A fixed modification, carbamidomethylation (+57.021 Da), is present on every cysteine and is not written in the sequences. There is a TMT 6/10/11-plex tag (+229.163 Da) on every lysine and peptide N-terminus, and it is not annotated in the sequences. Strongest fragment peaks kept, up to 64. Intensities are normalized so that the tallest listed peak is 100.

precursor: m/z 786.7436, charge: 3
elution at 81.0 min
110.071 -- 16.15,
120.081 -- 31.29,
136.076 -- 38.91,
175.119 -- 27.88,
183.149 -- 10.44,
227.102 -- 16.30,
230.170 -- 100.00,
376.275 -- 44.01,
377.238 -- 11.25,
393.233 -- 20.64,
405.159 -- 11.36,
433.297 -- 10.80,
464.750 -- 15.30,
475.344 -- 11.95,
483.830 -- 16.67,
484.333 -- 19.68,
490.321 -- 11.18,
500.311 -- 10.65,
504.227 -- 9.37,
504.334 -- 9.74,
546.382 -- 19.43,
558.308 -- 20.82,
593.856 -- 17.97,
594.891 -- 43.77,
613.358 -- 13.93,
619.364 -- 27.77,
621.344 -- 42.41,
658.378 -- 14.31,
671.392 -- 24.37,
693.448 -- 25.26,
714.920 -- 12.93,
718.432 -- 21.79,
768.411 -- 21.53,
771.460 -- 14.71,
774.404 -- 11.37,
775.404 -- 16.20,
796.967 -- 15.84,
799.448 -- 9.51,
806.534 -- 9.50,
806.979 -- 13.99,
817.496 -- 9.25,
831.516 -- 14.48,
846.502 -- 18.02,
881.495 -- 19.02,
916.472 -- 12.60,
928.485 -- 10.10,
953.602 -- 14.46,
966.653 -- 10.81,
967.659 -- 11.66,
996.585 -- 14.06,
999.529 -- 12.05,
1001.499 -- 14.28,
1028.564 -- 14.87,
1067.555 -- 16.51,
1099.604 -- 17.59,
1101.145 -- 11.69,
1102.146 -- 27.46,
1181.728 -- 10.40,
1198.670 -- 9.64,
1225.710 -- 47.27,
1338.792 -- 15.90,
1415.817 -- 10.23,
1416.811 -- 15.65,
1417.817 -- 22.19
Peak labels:
175.12: y1 +R
916.47: y7
558.31: b3 +EQA
671.39: b4 +L
799.45: b5 +Q
928.49: b6 +E
999.53: b7 +A
771.46: a5
230.17: intact tag
Sequence: EQALQEAMAQLEQLELER (very likely, 90%)
Modified residues: only the fixed ones; Elemental formula: C97[13C]4H169N26[15N]O35S; Precursor error: -0.4 ppm; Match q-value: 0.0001; Protein's organism: Mus musculus; Neutral mass: 2357.209 Da
Probable co-eluting peptide: YLDFIFAVK (2+), giving y1 376.28, y2 475.34, y3 546.38, b3 621.34, y4 693.45, b4 768.41, y5 806.53, b5 881.50, y6 953.60, b6 1028.56, b7 1099.60, b8 1198.67

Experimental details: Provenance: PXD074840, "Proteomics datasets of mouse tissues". Species sampled: Mus musculus. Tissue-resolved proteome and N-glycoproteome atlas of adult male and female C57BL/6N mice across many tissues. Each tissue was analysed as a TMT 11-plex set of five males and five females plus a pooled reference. The sample: strain: C57BL/6N; sex: male and female mixed in TMT set. Digestion enzyme: trypsin. Precursors were fragmented using HCD; instrument: Orbitrap Exploris 240.